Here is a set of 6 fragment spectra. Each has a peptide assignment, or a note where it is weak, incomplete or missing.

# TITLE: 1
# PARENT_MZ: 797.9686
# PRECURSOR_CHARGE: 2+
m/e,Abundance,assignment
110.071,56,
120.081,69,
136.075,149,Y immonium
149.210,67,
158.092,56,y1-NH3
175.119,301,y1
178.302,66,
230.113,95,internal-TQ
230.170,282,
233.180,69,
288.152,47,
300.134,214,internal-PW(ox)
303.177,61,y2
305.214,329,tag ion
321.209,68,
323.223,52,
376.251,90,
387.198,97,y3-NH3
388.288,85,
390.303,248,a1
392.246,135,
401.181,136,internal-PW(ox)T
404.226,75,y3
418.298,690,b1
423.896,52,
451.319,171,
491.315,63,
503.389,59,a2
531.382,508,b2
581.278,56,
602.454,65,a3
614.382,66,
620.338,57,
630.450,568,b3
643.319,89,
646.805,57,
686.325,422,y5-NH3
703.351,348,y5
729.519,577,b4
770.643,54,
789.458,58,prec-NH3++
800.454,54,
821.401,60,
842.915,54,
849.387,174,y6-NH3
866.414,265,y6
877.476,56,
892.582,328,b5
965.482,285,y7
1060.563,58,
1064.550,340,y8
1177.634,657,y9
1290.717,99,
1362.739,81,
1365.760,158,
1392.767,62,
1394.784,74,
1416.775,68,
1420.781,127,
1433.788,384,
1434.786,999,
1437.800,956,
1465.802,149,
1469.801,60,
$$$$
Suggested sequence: (tmtpro)-LLVVYPW(ox)TQR 0.45; else (tmtpro)-LLVVYP(ox)WTQR 0.30
The peaks do not settle the modification site.
Neutral mass: 1593.923 Da

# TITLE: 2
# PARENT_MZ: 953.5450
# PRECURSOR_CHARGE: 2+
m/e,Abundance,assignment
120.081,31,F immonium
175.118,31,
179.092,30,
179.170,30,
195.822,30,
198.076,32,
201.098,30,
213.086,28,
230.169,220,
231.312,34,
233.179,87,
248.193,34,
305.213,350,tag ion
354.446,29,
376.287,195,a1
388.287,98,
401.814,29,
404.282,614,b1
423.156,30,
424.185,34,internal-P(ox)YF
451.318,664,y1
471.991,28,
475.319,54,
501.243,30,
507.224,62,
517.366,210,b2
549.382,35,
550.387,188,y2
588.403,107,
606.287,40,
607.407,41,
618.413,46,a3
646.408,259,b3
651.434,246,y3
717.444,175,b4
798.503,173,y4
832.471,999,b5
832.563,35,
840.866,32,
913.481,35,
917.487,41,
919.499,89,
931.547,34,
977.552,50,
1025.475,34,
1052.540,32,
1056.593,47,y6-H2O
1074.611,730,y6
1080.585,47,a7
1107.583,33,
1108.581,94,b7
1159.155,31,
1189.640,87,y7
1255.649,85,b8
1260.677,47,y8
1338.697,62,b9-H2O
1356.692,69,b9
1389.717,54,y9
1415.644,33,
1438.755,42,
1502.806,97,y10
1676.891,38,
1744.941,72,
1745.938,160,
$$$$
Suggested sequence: (tmtpro)-VLEADP(ox)YFTVK(tmtpro) 0.60
Neutral mass: 1905.075 Da

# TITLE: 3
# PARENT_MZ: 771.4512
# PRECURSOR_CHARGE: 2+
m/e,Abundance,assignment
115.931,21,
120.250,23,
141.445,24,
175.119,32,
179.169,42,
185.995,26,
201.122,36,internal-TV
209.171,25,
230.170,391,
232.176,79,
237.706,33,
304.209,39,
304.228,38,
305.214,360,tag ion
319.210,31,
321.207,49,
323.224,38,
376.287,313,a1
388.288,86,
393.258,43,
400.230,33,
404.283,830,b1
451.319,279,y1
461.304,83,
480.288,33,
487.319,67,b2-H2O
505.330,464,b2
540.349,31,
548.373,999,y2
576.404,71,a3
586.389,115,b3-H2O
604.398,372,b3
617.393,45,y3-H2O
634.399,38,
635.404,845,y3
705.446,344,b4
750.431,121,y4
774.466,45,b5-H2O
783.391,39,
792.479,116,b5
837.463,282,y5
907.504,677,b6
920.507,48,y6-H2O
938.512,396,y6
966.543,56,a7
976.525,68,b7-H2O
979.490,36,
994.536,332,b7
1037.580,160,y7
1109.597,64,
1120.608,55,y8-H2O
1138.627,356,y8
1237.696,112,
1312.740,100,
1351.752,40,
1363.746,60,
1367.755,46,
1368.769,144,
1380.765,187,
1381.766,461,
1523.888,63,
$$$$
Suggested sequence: (tmtpro)-VTVTSDSPK(tmtpro) 0.90
Modified residues: a TMTpro tag on the N-terminus and a TMTpro tag on K9
Neutral mass: 1540.888 Da

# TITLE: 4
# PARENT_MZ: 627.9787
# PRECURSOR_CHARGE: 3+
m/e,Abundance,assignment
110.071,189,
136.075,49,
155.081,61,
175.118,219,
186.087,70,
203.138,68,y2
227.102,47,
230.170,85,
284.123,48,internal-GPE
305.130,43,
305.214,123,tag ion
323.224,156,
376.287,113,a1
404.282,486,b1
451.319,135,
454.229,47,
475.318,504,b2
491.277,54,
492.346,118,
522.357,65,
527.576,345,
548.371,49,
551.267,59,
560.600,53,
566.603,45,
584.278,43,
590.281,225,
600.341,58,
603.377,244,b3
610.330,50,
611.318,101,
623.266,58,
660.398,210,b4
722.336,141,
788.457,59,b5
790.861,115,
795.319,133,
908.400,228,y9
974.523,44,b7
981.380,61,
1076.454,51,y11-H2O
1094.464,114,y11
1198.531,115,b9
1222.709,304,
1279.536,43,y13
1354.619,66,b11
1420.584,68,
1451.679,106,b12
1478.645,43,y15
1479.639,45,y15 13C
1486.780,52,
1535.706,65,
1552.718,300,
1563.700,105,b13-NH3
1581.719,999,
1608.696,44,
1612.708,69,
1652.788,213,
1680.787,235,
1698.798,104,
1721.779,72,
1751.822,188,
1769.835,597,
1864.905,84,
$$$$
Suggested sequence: (tmtpro)-VAQGQGEGEVGPEVAL plus a calcium ion in place of two protons (+37.947 Da), site not determined 0.90
Neutral mass: 1880.914 Da

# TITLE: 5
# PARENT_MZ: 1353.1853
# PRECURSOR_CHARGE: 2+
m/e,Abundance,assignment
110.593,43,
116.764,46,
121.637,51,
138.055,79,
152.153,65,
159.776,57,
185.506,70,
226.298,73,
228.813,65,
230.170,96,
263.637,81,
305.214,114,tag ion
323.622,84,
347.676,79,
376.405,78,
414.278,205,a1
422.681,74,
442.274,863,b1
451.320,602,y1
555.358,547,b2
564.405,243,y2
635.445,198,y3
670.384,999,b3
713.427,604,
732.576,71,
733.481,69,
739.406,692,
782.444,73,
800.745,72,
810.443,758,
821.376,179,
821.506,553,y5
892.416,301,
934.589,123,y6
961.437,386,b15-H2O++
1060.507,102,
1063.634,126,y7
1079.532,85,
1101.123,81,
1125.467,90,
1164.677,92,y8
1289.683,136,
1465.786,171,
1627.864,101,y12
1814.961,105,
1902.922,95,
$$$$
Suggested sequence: [+304.2071]-HIDC[+45.9877]ASVYGNETEIGEALK[+304.2071] as its M+2 isotope 0.75; else [+304.2071]-HIDC[+45.9877]ASVYGN[+0.9840]ETEIGEALK[+304.2071] as its M+1 isotope 0.15
The 1 Da shift has two readings: isotope or deamidation.
Neutral mass: 2704.356 Da (M+2 peak)

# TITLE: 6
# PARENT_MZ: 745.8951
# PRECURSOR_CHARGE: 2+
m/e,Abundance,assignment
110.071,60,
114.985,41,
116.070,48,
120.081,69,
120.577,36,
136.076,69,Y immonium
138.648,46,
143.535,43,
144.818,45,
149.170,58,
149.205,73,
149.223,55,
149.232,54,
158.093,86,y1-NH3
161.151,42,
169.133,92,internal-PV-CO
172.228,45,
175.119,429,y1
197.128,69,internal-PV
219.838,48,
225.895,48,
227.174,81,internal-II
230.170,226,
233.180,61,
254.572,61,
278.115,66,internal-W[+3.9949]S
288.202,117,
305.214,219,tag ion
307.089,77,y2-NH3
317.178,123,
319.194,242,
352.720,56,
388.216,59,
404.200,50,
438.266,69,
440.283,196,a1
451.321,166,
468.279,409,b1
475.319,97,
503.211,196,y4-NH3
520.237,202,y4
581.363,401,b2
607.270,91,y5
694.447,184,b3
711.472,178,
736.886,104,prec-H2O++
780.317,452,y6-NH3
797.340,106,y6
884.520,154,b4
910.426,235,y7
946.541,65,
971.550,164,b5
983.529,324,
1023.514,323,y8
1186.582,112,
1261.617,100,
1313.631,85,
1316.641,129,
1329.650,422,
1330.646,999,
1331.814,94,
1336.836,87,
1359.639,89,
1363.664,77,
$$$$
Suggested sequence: [+304.2071]-YIIW[+3.9949]SPVC[+45.9877]R 0.40
Neutral mass: 1489.776 Da

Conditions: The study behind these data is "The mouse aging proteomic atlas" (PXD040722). Organism of origin: Mus musculus. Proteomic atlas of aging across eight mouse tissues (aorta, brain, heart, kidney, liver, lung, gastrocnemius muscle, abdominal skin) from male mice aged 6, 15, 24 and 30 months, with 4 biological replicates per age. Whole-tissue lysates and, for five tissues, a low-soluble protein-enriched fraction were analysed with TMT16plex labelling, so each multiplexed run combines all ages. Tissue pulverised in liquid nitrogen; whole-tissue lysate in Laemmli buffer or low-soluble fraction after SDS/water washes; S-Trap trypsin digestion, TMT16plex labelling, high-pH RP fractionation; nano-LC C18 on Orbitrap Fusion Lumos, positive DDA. The proteins underwent trypsin digestion. The experiment used Orbitrap Fusion Lumos as its mass spectrometer.